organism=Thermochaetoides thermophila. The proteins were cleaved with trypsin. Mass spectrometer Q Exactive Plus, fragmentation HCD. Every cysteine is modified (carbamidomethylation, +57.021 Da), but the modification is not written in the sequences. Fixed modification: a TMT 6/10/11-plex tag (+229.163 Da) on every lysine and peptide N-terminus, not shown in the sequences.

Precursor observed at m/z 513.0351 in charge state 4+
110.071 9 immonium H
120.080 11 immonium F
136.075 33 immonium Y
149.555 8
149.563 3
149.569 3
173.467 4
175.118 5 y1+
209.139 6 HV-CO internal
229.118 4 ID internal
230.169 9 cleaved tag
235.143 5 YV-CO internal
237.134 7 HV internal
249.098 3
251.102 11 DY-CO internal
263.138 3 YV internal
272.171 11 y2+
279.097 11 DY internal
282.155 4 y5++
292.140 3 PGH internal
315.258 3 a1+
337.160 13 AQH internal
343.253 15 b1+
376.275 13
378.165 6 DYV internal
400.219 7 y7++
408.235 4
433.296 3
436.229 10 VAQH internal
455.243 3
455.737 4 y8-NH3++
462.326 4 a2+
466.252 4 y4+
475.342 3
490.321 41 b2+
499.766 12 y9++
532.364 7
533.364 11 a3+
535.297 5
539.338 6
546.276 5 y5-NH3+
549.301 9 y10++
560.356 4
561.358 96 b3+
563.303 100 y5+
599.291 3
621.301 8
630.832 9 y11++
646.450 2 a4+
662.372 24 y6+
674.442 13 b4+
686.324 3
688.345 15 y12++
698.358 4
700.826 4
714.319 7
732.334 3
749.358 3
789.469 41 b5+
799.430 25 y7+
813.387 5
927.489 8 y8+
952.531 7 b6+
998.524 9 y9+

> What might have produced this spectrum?
LFAIDYVAQHVPGHPR
P(correct): 0.99
Not ruled out: none close

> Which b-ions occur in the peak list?
b1, b2, b3, b4, b5 and b6.

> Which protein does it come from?
Protein arginine N-methyltransferase (CTHT_0005770, G0RY83, Chaetomium thermophilum), residues 604 to 619.

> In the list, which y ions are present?
y1, y2, y4, y5, y6, y7, y8, y9, y10, y11 and y12.

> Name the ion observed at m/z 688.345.
m/z 688.345: y12++, the last 12 residues (DYVAQHVPGHPR), charge 2+.